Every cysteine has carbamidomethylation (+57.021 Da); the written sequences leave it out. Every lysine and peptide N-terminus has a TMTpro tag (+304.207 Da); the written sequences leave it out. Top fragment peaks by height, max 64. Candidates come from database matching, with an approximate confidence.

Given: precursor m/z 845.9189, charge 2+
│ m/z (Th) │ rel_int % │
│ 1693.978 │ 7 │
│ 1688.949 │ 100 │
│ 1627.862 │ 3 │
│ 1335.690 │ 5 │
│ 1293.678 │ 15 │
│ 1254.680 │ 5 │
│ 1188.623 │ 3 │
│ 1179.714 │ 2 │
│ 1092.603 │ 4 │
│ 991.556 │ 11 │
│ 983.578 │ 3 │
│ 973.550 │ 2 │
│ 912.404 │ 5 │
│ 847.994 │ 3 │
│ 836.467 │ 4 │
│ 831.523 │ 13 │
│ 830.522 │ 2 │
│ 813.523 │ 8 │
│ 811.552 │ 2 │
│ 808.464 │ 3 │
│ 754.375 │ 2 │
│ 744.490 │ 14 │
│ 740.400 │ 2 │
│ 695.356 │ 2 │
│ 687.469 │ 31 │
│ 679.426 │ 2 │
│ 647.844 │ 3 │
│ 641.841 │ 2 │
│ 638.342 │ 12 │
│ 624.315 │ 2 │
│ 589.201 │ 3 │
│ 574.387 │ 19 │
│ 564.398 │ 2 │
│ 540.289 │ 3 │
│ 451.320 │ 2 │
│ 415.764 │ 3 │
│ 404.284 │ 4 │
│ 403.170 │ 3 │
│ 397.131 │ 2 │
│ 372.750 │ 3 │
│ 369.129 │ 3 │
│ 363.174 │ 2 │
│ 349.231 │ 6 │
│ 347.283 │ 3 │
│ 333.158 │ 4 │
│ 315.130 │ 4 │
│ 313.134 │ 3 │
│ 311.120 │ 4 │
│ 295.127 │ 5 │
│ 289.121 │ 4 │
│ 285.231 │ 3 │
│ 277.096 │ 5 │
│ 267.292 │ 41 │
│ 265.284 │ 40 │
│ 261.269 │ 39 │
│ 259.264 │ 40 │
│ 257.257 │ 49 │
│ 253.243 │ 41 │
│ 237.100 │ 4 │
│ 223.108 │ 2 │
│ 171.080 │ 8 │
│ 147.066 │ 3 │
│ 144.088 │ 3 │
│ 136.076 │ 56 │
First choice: VGLIGSCTNSSYE
Conf.: 99%
PTMs: only the fixed ones
Theoretical neutral mass: 1689.8204 Da
Backbone bonds with an ion: 9 of 12
Source protein: Aconitate hydratase, mitochondrial (Aco2, A0A8C2QP39)
Location: 387-399
Neutral mass: 1689.823 Da
Termini: one end was not made by the enzyme
Matched peaks: 136.08 -> imm(Y); 311.12 -> y2; 404.28 -> b1; 574.39 -> b3; 687.47 -> b4; 744.49 -> b5; 813.52 -> b6-H2O; 831.52 -> b6; 973.55 -> b7-H2O; 991.56 -> b7; 1092.60 -> b8; 1188.62 -> b9-H2O; 1293.68 -> b10

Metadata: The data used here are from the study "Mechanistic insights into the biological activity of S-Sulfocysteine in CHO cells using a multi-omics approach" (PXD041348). Sampled organism(s): Cricetulus griseus. Sample details: run type: fraction series; strain: CHO-K1 GS; material: cells; extract: tryptic peptides, high pH reversed-phase fraction; fraction: fraction 2. Cleavage enzyme: trypsin. Instrument: timsTOF Pro.